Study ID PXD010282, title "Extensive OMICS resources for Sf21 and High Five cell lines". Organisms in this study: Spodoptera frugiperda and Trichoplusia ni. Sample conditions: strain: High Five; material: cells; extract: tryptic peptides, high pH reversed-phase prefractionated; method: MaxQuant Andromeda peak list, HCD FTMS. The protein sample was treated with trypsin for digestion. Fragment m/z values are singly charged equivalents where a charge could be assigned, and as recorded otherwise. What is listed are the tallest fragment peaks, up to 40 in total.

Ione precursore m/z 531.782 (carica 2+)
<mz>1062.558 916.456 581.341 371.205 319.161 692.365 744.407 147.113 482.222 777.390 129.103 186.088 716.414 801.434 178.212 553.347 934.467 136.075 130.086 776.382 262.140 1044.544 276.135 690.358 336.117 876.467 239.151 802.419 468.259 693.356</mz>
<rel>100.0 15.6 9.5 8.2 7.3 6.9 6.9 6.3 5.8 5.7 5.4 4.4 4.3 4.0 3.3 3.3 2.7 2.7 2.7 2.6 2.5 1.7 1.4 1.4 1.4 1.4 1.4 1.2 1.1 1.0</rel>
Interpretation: VRDPIYGDK, 99%
Molecular formula: C47H75N13O15
Monoisotopic mass: 1061.5506 Da
Share of listed intensity explained: 88%
Bond coverage: 6 of 8
Protein match: Uncharacterized protein LOC113494126 isoform X1 (LOC113494126, A0A7E5VIJ3)
Residues: 4506-4514
Organism: Trichoplusia ni
Observed mass: 1061.549 Da
Residues the ladder does not order: V1-D3
Annotated peaks: 129.103: y1-H2O; 130.086: y1-NH3; 136.075: imm(Y); 147.113: y1; 239.151: b2-NH3; 262.140: y2; 319.161: y3; 336.117: internal YGD; 371.205: b3; 468.259: b4; 482.222: y4; 553.347: a5; 581.341: b5; 692.365: y6; 716.414: a6; 744.407: b6; 801.434: b7; 916.456: b8; 1062.558: precursor